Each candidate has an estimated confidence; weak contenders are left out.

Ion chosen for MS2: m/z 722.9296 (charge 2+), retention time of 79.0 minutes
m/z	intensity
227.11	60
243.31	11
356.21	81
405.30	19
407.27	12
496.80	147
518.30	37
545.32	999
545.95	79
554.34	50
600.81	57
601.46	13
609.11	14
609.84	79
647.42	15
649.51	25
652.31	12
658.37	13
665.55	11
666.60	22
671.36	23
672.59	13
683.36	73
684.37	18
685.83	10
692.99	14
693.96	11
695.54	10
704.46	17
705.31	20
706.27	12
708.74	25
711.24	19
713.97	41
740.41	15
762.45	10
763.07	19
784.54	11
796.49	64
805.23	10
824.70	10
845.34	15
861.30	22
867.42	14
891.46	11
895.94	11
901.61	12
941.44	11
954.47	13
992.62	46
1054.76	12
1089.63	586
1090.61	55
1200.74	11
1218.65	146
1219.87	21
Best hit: LLEPPVLEFFLK
Confidence: 99%
Modifications: none; Elemental formula: C73H113N13O17; Calculated monoisotopic mass: 1443.8377 Da; Precursor mass error: +4.8 ppm; Backbone bonds with an ion: 7 of 11; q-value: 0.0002; Source protein: Phosphoribosylaminoimidazole-succinocarboxamide synthase (purC, A0A1E7YRI5); Protein positions: 113-124; Order not shown by the fragments: P5-V6, F9-K12
Annotated peaks: 554.34 y4, 683.36 y5, 796.49 y6, 992.62 y8, 496.80 y8 2+, 1089.63 y9, 545.32 y9 2+, 1218.65 y10, 609.84 y10 2+, 666.60 y11 2+, 227.11 b2, 356.21 b3, 649.51 b6, 600.81 y10-H2O 2+, 713.97 precursor-H2O 2+, 684.37 y5 M+1, 1090.61 y9 M+1

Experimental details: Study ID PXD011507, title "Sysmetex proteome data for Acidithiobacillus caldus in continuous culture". The sample under study is from Acidithiobacillus caldus. Digestion: trypsin. These are CID spectra acquired on LTQ Orbitrap Elite. Low-resolution MS/MS; allow 0.5 m/z on fragment masses.